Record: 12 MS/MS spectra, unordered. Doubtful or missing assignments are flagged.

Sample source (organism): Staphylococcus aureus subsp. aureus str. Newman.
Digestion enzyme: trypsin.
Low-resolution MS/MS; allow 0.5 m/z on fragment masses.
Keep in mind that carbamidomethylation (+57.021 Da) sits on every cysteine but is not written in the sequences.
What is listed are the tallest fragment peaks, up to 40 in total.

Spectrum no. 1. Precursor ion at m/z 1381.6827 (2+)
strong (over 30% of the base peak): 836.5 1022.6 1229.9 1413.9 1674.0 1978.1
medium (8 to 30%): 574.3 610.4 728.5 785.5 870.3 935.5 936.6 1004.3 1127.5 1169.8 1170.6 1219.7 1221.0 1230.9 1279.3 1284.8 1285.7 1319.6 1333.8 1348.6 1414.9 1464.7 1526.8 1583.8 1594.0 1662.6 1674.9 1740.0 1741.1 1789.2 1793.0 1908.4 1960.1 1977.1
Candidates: {"GFVPASLISTDFIEDFSVFDGQTIR with an M+1 precursor": 0.65}
Peak identities:
mz,ion
574.3,y5
785.5,b8
836.5,y7
935.5,y8
936.6,y8 isotope
1022.6,y9
1169.8,y10
1170.6,y10 isotope
1221.0,y22-H2O²⁺
1229.9,y22²⁺
1279.3,y23²⁺
1284.8,y11
1348.6,b13
1413.9,y12
1414.9,y12 isotope
1526.8,y13
1674.0,y14
1674.9,y14 isotope
1740.0,b16
1741.1,b16 isotope
1960.1,y17-NH3
1977.1,y17

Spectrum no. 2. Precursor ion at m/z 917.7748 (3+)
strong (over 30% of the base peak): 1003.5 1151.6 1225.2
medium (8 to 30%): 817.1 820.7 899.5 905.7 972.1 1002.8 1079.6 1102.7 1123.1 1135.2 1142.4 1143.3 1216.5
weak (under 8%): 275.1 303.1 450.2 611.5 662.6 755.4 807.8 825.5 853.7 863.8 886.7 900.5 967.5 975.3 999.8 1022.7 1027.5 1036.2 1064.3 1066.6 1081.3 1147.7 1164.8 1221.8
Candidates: {"[+26.0157]-EFFGSSQLSQFMDQANPLAELTHK": 0.40}
Peak identities:
mz,ion
275.1,a2
303.1,b2
450.2,b3
611.5,y11²⁺
807.8,y14²⁺
817.1,y22³⁺
972.1,y17²⁺
1022.7,y9
1036.2,y18²⁺
1079.6,y19²⁺
1123.1,y20²⁺
1151.6,y21²⁺
1216.5,y22-H2O²⁺ or y22-NH3²⁺
1221.8,y11
1225.2,y22²⁺

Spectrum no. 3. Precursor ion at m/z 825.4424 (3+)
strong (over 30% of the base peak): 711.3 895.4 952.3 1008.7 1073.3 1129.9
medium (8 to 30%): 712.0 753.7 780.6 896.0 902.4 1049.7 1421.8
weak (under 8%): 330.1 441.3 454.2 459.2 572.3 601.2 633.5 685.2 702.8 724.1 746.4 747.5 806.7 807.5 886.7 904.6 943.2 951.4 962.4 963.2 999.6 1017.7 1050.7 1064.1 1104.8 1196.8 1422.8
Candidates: {"SELEIIETLTEVVNQIIHEEK[+8.0142]": 0.90}
Bonds covered: 9 of 20; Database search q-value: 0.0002
Peak identities:
mz,ion
330.1,b3
441.3,b4-H2O
459.2,b4
572.3,b5
685.2,b6
724.1,y12²⁺
753.7,y19³⁺
780.6,y13²⁺
895.4,y15²⁺
904.6,y7
943.2,y16-H2O²⁺
952.3,y16²⁺
963.2,b17²⁺
999.6,y17-H2O²⁺
1008.7,y17²⁺
1064.1,y18-H2O²⁺
1073.3,y18²⁺
1129.9,y19²⁺

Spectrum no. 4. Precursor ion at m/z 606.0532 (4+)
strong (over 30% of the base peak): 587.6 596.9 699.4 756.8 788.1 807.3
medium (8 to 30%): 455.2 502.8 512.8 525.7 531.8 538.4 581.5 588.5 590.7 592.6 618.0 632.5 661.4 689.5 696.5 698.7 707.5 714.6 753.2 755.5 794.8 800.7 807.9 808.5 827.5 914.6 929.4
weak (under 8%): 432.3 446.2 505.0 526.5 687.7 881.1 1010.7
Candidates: {"FK[+8.0142]YVDFTDYEQVEK[+8.0142]EITDK[+8.0142]": 0.85}
Bonds covered: 5 of 18; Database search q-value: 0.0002
Peak identities:
mz,ion
455.2,b7²⁺
505.0,y12³⁺
512.8,b8²⁺
587.6,y14³⁺
618.0,y10²⁺
661.4,b5
699.4,y11²⁺
756.8,y12²⁺
807.3,y13²⁺
881.1,y14²⁺

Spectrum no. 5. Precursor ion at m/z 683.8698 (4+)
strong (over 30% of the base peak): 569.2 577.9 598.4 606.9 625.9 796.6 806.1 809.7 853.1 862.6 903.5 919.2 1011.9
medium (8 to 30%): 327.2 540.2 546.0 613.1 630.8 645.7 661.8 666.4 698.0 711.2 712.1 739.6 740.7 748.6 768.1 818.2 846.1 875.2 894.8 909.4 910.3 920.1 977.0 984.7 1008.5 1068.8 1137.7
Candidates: {"K[+8.0142]FNSDASK[+8.0142]EEGIVLTISADLPFAQK[+8.0142]": 0.80}
Peak identities:
mz,ion
546.0,b15³⁺
598.4,y5
661.8,b12²⁺
711.2,y6 or b13²⁺
768.1,b14²⁺
875.2,b16²⁺
984.7,y9
1011.9,b19²⁺

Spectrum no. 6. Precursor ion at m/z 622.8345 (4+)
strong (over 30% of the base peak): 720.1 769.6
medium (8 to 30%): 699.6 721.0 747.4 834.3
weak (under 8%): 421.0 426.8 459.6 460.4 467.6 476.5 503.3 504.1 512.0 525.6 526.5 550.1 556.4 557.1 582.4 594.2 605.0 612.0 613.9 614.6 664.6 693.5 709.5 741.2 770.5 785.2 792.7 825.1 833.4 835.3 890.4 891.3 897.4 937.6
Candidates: {"IK[+8.0142]SGPFANQVGEVQEIETDK[+8.0142]FK[+8.0142]": 0.70}
Peak identities:
mz,ion
709.5,b7
720.1,y12²⁺
747.4,y20³⁺
769.6,y13²⁺
833.4,y14²⁺

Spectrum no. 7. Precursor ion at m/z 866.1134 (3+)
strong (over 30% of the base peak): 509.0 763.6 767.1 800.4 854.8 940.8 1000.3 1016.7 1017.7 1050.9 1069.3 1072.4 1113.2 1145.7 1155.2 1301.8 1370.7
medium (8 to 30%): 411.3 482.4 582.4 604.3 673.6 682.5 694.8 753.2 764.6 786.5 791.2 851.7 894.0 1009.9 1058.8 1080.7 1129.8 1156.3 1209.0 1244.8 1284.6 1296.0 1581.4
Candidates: {"[+26.0157]-VLDGAVTVLDAQSGVEPQTETVWR": 0.85}
Bonds covered: 10 of 23; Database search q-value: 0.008
Peak identities:
mz,ion
411.3,b4
482.4,b5
509.0,y8²⁺
682.5,b7
694.8,y12²⁺
763.6,b8-H2O
764.6,b8-H2O isotope
791.2,b16²⁺
1009.9,b20-H2O²⁺ or b10
1016.7,y8
1017.7,y8 isotope
1069.3,b21²⁺
1080.7,b11
1145.7,y9
1244.8,y10
1296.0,b13
1301.8,y11

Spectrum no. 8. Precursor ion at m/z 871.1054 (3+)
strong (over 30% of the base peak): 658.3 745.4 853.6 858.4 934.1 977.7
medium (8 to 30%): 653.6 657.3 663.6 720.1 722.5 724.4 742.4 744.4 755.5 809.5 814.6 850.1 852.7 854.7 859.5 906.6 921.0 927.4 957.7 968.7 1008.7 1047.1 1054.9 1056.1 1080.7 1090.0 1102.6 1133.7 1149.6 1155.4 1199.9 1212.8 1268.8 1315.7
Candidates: {"IEFGK[+8.0142]TETGQILLADEISPDTCR[+10.0083]": 0.90}
Bonds covered: 7 of 22; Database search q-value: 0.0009
Peak identities:
mz,ion
658.3,y5
663.6,b12²⁺
720.1,b13²⁺
745.4,y6
755.5,b14²⁺
858.4,y7
934.1,b17²⁺
968.7,b18-H2O²⁺
977.7,b18²⁺
1102.6,y9
1212.8,b11

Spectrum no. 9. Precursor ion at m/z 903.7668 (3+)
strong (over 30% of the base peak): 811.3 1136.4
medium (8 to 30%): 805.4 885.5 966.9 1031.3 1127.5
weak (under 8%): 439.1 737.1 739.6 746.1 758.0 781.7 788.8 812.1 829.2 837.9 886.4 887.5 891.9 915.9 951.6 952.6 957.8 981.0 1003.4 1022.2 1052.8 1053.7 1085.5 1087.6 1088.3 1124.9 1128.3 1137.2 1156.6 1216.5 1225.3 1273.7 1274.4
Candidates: {"YDCPLETGVIAYLEGNGSHTIAYR[+10.0083]": 0.99}
Bonds covered: 10 of 23; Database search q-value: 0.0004
Peak identities:
mz,ion
439.1,b3
746.1,y13²⁺
758.0,y21³⁺
781.7,y14²⁺
805.4,y22-H2O³⁺ or y22-NH3³⁺
811.3,y22³⁺
837.9,y15²⁺
915.9,y17²⁺
966.9,y18²⁺
1022.2,y19-H2O²⁺
1031.3,y19²⁺
1085.5,y10
1087.6,y20²⁺
1127.5,y21-H2O²⁺ or y21-NH3²⁺
1136.4,y21²⁺

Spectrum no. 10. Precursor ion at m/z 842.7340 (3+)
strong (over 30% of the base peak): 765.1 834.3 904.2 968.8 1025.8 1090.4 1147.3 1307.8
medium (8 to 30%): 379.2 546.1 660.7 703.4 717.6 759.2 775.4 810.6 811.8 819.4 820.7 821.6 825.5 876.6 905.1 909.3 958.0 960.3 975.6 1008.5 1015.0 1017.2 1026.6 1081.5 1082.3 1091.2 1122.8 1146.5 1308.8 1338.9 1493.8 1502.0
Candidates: {"AYLENEEEDNPTIGDM[+15.9949]IGDK[+8.0142]LK[+8.0142]": 0.90}
Bonds covered: 8 of 21; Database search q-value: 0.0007
Peak identities:
mz,ion
660.7,y12²⁺
703.4,b12²⁺ or b6-NH3
717.6,y13²⁺
765.1,y20³⁺
819.4,y21³⁺ or y7-NH3
904.2,y16²⁺
968.8,y17²⁺
1008.5,y9
1025.8,y18²⁺
1090.4,y19²⁺
1146.5,y20²⁺

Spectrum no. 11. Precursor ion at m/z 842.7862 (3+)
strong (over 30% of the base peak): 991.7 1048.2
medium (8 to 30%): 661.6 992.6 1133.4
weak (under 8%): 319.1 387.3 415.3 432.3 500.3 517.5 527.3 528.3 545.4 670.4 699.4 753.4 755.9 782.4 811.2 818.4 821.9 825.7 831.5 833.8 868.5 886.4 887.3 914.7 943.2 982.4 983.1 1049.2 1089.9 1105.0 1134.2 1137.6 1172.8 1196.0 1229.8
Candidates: {"FNGIIPISQLSTHHIDSPSEVVK[+8.0142]": 0.90}
Bonds covered: 6 of 22; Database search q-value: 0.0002
Peak identities:
mz,ion
319.1,b3
545.4,b5
661.6,y18³⁺
699.4,y19³⁺
753.4,y7
755.9,y21³⁺
886.4,y16²⁺
991.7,y18²⁺
1048.2,y19²⁺
1105.0,y20²⁺
1133.4,y21²⁺

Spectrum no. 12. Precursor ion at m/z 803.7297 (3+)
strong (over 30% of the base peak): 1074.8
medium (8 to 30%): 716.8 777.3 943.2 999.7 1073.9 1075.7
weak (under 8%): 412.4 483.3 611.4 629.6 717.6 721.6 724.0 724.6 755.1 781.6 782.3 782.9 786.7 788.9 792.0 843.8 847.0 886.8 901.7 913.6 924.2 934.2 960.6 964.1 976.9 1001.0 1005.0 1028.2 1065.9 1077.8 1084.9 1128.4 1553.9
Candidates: {"ELCDEHNVLFIADEIQAGLGR[+10.0083]": 0.85}
Bonds covered: 8 of 20; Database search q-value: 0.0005
Peak identities:
mz,ion
412.4,y4
483.3,y5
611.4,y6
629.6,b10²⁺
721.6,b12²⁺
724.6,y7
964.1,b16²⁺
999.7,b17²⁺
1028.2,b18²⁺
1084.9,b19²⁺